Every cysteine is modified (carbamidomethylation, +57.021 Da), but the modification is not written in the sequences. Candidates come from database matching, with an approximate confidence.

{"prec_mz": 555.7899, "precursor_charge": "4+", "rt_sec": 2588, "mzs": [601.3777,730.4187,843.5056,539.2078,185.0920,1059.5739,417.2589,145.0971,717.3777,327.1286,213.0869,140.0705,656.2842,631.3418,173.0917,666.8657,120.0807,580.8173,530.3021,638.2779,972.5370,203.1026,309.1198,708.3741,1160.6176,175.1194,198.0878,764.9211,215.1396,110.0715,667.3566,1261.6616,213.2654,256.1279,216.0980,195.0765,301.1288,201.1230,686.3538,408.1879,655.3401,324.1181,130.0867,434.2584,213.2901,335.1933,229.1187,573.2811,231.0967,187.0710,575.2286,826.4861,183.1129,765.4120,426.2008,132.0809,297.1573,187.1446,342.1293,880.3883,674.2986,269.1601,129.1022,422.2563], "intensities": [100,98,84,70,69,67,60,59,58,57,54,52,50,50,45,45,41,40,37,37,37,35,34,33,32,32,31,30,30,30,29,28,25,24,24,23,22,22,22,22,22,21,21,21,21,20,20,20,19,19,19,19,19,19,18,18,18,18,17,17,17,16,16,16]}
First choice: ETEGGTVLTATTSELEAINKR (prob. 0.99)
Modifications: none | Formula: C92H158N26O37 | Theoretical neutral mass: 2219.1281 Da | Error: +1.1 ppm | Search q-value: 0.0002 | Protein: Structural maintenance of chromosomes protein 3 (SMC3, Q9UQE7) | Position in protein: 852-872 | Observed mass: 2219.130 Da | Residues whose order the peaks leave open: E1-T2, E3-T6, A17-I18, N19-K20
Peak labels: int. TA-CO (145.0971) | int. TA (173.0917) | y_1 (175.1194) | int. TV-H2O (183.1129) | int. EG (187.0710) | int. LT-CO (187.1446) | int. GGT-H2O (198.0878) | int. TV (201.1230) | a_2 (203.1026) | b_2-H2O (213.0869) | int. LT (215.1396) | int. GGT (216.0980) | b_2 (231.0967) | b_3-H2O (342.1293) | y_3 (417.2589) | y_7²⁺ (422.2563) | y_9²⁺ (530.3021) | b_6 (575.2286) | y_10²⁺ (580.8173) | y_5 (601.3777) | y_11²⁺ (631.3418) | b_7-H2O (656.2842) | y_12²⁺ (666.8657) | b_7 (674.2986) | y_13-H2O²⁺ (708.3741) | y_13²⁺ (717.3777) | y_6 (730.4187) | y_14-H2O²⁺ (764.9211) | y_14-NH3²⁺ (765.4120) | y_7-NH3 (826.4861) | y_7 (843.5056) | y_8 (972.5370) | y_9 (1059.5739) | y_10 (1160.6176) | y_11 (1261.6616)

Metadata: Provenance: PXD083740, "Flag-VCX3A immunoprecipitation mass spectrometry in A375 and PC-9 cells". Species of origin: Homo sapiens. Enzymatic digestion was performed using trypsin. The instrument was Q Exactive HF, and the fragmentation method was HCD.